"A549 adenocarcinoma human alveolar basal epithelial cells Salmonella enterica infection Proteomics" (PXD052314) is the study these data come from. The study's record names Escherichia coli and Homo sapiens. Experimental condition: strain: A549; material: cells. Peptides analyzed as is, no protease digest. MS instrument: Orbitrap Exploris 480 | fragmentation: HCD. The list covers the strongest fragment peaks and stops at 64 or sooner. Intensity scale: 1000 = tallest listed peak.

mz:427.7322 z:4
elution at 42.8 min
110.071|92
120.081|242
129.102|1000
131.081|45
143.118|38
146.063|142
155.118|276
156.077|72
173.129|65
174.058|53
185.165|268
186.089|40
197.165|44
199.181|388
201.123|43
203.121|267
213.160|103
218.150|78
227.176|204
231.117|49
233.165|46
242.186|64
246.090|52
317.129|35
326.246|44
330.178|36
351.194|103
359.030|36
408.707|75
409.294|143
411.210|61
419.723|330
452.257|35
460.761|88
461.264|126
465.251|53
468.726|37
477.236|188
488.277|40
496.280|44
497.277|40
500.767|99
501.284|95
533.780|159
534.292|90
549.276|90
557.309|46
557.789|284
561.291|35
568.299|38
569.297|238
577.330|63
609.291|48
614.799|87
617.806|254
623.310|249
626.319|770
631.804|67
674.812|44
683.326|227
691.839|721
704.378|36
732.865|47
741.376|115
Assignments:
m/z 156.077: y1
m/z 568.299: y5
m/z 419.723: y7^2+
m/z 477.236: y8^2+
m/z 533.780: y9^2+
m/z 569.297: y10^2+
m/z 626.319: y11^2+
m/z 691.839: y12^2+
m/z 741.376: y13^2+
m/z 227.176: b2
m/z 326.246: b3
m/z 411.210: y7-17^2+
m/z 468.726: y8-17^2+
m/z 617.806: y11-17^2+
m/z 683.326: y12-17^2+
m/z 732.865: y13-17^2+
m/z 199.181: a2
m/z 185.165: LV-28 internal
m/z 186.089: NA internal
m/z 203.121: VM-28 internal
m/z 213.160: LV internal
m/z 231.117: VM internal
m/z 246.090: MN internal
m/z 317.129: MNA internal
m/z 110.071: H immonium
Proposed peptide: ILVMNALDNRAARNH 99%
Modifications: none
Theoretical neutral mass: 1706.8999 Da
Bond coverage: 9 of 14
Organism: Homo sapiens
Precursor neutral mass: 1706.900 Da
Residues whose order the peaks leave open: N9-R10, A11-N14